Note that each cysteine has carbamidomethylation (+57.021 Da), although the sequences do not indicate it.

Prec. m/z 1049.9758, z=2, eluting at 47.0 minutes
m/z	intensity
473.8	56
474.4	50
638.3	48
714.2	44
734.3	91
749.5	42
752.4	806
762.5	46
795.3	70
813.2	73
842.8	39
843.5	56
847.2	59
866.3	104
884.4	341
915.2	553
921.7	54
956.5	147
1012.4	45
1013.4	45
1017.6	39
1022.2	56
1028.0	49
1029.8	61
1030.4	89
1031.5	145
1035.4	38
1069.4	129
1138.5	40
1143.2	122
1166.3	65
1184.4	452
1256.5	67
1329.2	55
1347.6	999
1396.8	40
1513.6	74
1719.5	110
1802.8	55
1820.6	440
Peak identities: 714.2 -> b6, 734.3 -> y6-H2O, 752.4 -> y6, 843.5 -> b7, 915.2 -> y7, 956.5 -> b8, 1012.4 -> y8-H2O, 1030.4 -> y8, 1069.4 -> b9, 1143.2 -> y9, 1166.3 -> b10-H2O, 1184.4 -> b10, 1256.5 -> y10, 1347.6 -> b11, 1513.6 -> y12, 1719.5 -> b14, 1802.8 -> b15-H2O, 1820.6 -> b15
Assignment: LDDEIKELLDYPCDTPY
Probability correct: 0.99
Lower-ranked matches: -
Modifications: only the fixed ones; Elemental formula: C93H139N19O34S; Theoretical neutral mass: 2097.9453 Da; Share of listed intensity explained: 74%; Order taken from the database: L1-I5, P12-D14, P16-Y17

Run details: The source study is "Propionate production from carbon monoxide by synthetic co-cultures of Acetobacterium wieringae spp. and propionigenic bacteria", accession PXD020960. The study covers Acetobacterium wieringae and Anaerotignum neopropionicum DSM 3847. Sample details: strain: Acetobacterium wieringae strain JM + Anaerotignum neopropionicum DSM 3847; material: cell pellet; treatment: carbon monoxide with 20 mM acetate; medium: basal medium with 1 mM formate, 0.1 g/L yeast extract, 20 mM acetate, CO/N2/CO2 (50:30:20) headspace; time: day 15; extract: SDS lysate, in-gel trypsin digest; fraction: gel slice 2. enzyme=trypsin. Data were collected with CID fragmentation on LTQ Orbitrap. Expect fragment mass errors of up to 0.5 m/z.